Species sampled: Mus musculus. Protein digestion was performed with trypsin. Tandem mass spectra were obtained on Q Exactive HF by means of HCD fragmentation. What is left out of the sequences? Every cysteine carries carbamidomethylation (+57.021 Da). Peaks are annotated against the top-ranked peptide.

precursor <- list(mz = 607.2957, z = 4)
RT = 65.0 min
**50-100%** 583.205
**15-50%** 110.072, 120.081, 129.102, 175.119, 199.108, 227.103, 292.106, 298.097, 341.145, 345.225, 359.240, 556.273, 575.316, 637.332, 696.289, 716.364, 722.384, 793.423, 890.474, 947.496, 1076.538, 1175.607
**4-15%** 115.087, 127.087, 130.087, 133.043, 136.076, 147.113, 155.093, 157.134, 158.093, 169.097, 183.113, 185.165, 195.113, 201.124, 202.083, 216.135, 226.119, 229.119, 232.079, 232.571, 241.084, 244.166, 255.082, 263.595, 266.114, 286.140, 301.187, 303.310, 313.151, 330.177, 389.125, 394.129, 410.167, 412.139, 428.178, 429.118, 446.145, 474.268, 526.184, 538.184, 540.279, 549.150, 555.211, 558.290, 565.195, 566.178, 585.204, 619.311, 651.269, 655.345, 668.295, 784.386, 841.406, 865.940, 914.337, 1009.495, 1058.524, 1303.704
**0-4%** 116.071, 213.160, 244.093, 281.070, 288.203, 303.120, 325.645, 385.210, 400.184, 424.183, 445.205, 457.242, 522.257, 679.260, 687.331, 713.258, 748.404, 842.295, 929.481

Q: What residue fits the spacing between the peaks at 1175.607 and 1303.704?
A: Between the peaks lies a gap of 128.097, matching lysine (K), for which the residue mass is 128.095.

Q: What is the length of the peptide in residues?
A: It contains 22 residues.

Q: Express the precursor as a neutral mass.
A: 2425.154 Da. Working: subtract the proton mass 1.00728 from the m/z, then multiply by 4.

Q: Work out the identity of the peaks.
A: 110.072 -> Imm-H | 120.081 -> Imm-F | 133.043 -> Imm-C(cam) | 158.093 -> y1-NH3 | 169.097 -> int PA | 175.119 -> y1 | 199.108 -> int PE-CO | 201.124 -> int VE-CO | 202.083 -> int NS | 216.135 -> int SK | 226.119 -> int GPA | 227.103 -> int PE | 229.119 -> int VE | 244.093 -> int EN | 255.082 -> b4-NH3++ | 263.595 -> b4++ | 286.140 -> int VEG | 288.203 -> y2 | 292.106 -> b5++ | 298.097 -> b2 | 330.177 -> int NSK | 341.145 -> int PEN | 359.240 -> y3 | 389.125 -> int CNN | 394.129 -> b3-H2O | 412.139 -> b3 | 428.178 -> int PENS | 446.145 -> int CNNG | 457.242 -> y4-NH3 | 474.268 -> y4 | 526.184 -> b4 | 555.211 -> a5 | 556.273 -> int PENSK | 558.290 -> y5-NH3 | 565.195 -> b5-H2O | 566.178 -> b5-NH3 | 575.316 -> y5 | 583.205 -> b5 | 655.345 -> int PENSKV | 668.295 -> a6 | 679.260 -> b6-NH3 | 696.289 -> b6 | 722.384 -> y6 | 793.423 -> y7 | 865.940 -> y16++ | 890.474 -> y8 | 929.481 -> y9-H2O | 947.496 -> y9 | 1058.524 -> y10-H2O | 1076.538 -> y10 | 1175.607 -> y11 | 1303.704 -> y12

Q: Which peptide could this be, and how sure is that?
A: HCNNGIPENSKVEGPAFTDAIR
Confidence in the match: almost certain, 99%

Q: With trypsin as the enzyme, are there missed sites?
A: Missed sites: 1, after K11.